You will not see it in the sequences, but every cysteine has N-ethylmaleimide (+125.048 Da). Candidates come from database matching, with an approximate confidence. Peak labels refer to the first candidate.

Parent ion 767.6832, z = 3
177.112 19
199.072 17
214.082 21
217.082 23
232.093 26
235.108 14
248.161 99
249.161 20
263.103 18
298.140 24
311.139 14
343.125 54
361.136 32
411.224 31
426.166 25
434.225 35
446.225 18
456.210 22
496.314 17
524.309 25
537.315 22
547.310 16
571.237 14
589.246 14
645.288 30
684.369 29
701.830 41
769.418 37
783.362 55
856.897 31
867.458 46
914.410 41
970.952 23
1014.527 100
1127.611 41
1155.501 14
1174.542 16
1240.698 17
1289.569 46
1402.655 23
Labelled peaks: 248.161 y2 | 434.225 y4 | 547.310 y5 | 684.369 y6 | 1174.542 y10 | 1289.569 y11 | 645.288 y11 2+ | 1402.655 y12 | 701.830 y12 2+ | 783.362 y13 2+ | 856.897 y14 2+ | 914.410 y15 2+ | 970.952 y16 2+ | 232.093 b3 | 361.136 b4 | 589.246 b6 | 214.082 b3-H2O | 343.125 b4-H2O | 456.210 b5-H2O | 571.237 b6-H2O | 199.072 int(SE-H2O) | 217.082 int(SE) | 235.108 int(DF-CO) | 263.103 int(DF) | 311.139 int(FY) | 426.166 int(DFY)
Putative peptide: SGSELDFYIDDDM[+15.9949]IHIADTK, 0.99
Modifications: oxidation on M13; Chemical formula: C99H149N23O38S; Cleavages seen: 12 of 19; Source protein: Eukaryotic translation initiation factor 3 subunit L (eIF3l, Q9VTU4); Residues: 492-511; Organism: Drosophila melanogaster

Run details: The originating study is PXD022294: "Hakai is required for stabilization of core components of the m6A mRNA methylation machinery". Organism(s): Drosophila melanogaster. Sample details: strain: S2R+; material: cells; silac mix: Hakai knockdown (heavy) vs lacZ control knockdown (light), forward. Proteins were digested with trypsin. Run on Q Exactive Plus, fragmented with HCD.